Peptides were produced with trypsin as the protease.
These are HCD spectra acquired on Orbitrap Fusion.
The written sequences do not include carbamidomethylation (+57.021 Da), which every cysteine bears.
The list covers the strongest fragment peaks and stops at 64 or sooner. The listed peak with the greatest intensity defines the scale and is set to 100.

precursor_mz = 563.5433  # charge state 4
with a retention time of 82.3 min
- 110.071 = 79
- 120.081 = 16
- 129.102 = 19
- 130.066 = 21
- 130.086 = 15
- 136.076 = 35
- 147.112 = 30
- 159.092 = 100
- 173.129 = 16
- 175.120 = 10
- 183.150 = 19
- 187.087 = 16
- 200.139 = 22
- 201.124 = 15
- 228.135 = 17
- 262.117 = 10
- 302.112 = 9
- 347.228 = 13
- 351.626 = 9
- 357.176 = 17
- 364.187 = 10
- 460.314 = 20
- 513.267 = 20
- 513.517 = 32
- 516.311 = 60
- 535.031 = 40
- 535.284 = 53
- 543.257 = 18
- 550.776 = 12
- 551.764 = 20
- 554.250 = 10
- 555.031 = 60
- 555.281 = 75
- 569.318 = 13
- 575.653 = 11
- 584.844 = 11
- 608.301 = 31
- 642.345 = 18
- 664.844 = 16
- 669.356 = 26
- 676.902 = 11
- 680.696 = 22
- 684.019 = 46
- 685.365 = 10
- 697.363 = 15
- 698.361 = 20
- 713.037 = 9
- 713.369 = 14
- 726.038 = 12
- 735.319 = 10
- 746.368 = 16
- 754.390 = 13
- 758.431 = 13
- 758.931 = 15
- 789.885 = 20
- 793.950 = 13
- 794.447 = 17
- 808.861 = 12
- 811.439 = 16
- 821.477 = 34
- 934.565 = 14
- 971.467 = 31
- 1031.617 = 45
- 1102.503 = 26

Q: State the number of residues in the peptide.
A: Length: 21 residues.

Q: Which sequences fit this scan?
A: NPDGGSHAYAIHPLDFVLSLK
Posterior probability: 99%

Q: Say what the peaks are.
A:
110.071 → immonium H
120.081 → immonium F
129.102 → y1-18
130.086 → y1-17
136.076 → immonium Y
147.112 → y1
347.228 → y3
460.314 → y4
516.311 → y9^2
535.031 → y20^4
535.284 → y20^4 M+1
584.844 → y10^2
642.345 → y18^3
676.902 → y12^2
680.696 → y19^3
713.037 → y20^3
713.369 → y20^3 M+1
758.431 → y13^2
758.931 → y13^2 M+1
793.950 → y14^2
794.447 → y14^2 M+1
821.477 → y7
934.565 → y8
1031.617 → y9